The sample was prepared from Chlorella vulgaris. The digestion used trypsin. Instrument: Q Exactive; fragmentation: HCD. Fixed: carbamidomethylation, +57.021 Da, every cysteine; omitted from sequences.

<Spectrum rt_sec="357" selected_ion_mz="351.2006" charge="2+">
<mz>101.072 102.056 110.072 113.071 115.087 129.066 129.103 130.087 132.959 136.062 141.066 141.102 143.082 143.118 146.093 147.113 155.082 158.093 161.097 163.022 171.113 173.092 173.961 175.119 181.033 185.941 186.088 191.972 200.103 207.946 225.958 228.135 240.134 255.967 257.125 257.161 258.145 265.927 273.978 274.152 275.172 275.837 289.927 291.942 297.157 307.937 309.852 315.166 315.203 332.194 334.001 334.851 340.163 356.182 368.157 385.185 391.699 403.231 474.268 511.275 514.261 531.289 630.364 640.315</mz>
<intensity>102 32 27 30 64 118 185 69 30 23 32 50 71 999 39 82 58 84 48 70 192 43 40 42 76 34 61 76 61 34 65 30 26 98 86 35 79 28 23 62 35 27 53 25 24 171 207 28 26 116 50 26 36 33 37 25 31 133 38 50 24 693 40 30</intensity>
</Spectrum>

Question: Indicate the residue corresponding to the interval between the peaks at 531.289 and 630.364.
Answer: A residue mass of 99.068, that of valine (V), matches the observed gap of 99.075.

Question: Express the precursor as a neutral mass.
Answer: By the relation M = (m/z − 1.00728) × 2, M is 700.387 Da.

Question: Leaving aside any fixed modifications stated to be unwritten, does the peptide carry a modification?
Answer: Negative.

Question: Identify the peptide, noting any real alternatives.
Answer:
* AVGAAGQK [high]

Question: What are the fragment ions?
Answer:
ion	m/z
y1	147.113
y2	275.172
y3	332.194
y4	403.231
y5	474.268
y6	531.289
y7	630.364
b2	171.113
b3	228.135
y1-H2O	129.103
y1-NH3	130.087
y2-H2O	257.161
y2-NH3	258.145
y3-NH3	315.166
y6-NH3	514.261
a2	143.118
internal AA-CO	115.087
internal GA	129.066
internal AA	143.082
internal GQ-CO	158.093
internal GQ	186.088
internal GAA	200.103
internal AGQ	257.125
immonium Q	101.072

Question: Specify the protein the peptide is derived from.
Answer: Antifreeze protein (hiC12, Q9SLP7), residues 14 to 21; the same sequence is also encoded elsewhere (other genes: 1).

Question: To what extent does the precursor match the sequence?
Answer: With a calculated m/z of 351.2007, the error comes to -0.2 ppm.

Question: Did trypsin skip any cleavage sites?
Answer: Zero missed sites.